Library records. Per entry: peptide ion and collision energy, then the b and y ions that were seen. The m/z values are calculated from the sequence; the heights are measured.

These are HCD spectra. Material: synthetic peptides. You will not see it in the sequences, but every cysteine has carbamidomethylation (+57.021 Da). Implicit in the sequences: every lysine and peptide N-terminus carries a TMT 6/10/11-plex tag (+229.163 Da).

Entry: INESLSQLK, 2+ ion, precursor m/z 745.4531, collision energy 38
343.25 57 b1
376.28 100 y1
457.30 25 b2
489.36 48 y2
586.34 36 b3
617.42 22 y3
673.37 40 b4
704.45 46 y4
786.46 33 b5
817.53 14 y5
873.49 20 b6
904.57 27 y6
1001.55 29 b7
1033.61 12 y7
1114.63 18 b8
1147.65 36 y8

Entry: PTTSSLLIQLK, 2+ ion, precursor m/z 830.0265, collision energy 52
327.22 7 b1
376.28 60 y1
428.27 51 b2
489.36 21 y2
529.32 42 b3
616.35 62 b4
617.42 7 y3
703.38 100 b5
816.47 39 b6
929.55 11 b7

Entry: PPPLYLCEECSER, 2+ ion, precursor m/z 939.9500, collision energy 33
175.12 57 y1
304.16 6 y2
327.22 29 b1
391.19 4 y3
424.28 7 b2
551.22 37 y4
634.41 24 b4
680.27 32 y5
728.32 5 y11++
776.84 41 y12++
797.48 41 b5
809.31 5 y6
910.56 36 b6
969.34 14 y7
1070.59 14 b7
1082.42 19 y8
1199.63 14 b8
1245.49 14 y9
1328.68 16 b9
1358.57 4 y10
1455.62 36 y11
1552.68 100 y12
1704.78 12 b12

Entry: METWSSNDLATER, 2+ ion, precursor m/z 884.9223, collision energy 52
175.12 100 y1
304.16 14 y2
361.21 58 b1
405.21 5 y3
476.25 6 y4
490.25 72 b2
589.33 20 y5
591.30 36 b3
704.36 1 y6
777.38 8 b4
864.41 3 b5
951.44 2 b6
1180.51 2 b8

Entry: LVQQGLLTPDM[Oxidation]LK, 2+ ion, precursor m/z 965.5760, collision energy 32
343.25 99 b1
376.28 68 y1
442.32 100 b2
475.26 1 y6++
489.36 21 y2
570.38 70 b3
636.40 45 y3
698.44 58 b4
751.42 3 y4
755.46 37 b5
848.47 66 y5
868.55 70 b6
949.52 31 y6
981.63 67 b7
1062.61 16 y7
1082.68 73 b8
1175.69 4 y8
1232.71 16 y9
1294.76 32 b10
1360.77 6 y10
1441.79 2 b11
1488.83 8 y11
1554.88 3 b12
1587.90 5 y12